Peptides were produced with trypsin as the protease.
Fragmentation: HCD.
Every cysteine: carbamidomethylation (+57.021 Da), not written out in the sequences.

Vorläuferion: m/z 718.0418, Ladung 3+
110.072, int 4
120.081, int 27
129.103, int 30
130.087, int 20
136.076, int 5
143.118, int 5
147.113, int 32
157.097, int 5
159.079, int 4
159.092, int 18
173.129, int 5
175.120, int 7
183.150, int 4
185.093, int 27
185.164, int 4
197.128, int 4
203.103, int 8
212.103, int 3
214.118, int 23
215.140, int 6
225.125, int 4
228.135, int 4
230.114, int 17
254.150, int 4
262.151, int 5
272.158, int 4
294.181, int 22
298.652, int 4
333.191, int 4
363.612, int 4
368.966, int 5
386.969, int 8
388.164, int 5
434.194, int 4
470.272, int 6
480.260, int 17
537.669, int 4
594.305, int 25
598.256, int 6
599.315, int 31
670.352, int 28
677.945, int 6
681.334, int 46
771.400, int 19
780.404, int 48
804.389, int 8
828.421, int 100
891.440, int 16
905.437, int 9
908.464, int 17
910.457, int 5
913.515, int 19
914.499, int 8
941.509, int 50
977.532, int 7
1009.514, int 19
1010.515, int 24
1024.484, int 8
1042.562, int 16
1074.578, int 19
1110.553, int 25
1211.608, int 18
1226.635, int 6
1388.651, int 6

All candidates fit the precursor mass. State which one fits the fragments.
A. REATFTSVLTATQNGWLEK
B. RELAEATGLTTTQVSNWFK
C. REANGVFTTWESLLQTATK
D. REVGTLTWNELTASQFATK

Choice B, RELAEATGLTTTQVSNWFK.

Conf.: confident, 99%
Ion assignments: 147.113 [y1]; 294.181 [y2]; 480.260 [y3]; 594.305 [y4]; 681.334 [y5]; 780.404 [y6]; 908.464 [y7]; 1009.514 [y8]; 1110.553 [y9]; 1211.608 [y10]; 470.272 [b4]; 599.315 [b5]; 670.352 [b6]; 771.400 [b7]; 828.421 [b8]; 941.509 [b9]; 1042.562 [b10]; 129.103 [y1-18]; 130.087 [y1-17]; 891.440 [y7-17]; 1226.635 [b12-18]; 913.515 [a9]; 185.093 [internal TT-18]; 197.128 [internal LT-18]; 203.103 [internal TT]; 212.103 [internal TQ-18]; 215.140 [internal LT]; 228.135 [internal QV]; 230.114 [internal TQ]; 254.150 [internal TGL-18]; 272.158 [internal TGL]; 388.164 [internal SNW]; 120.081 [F immonium]; 159.092 [W immonium]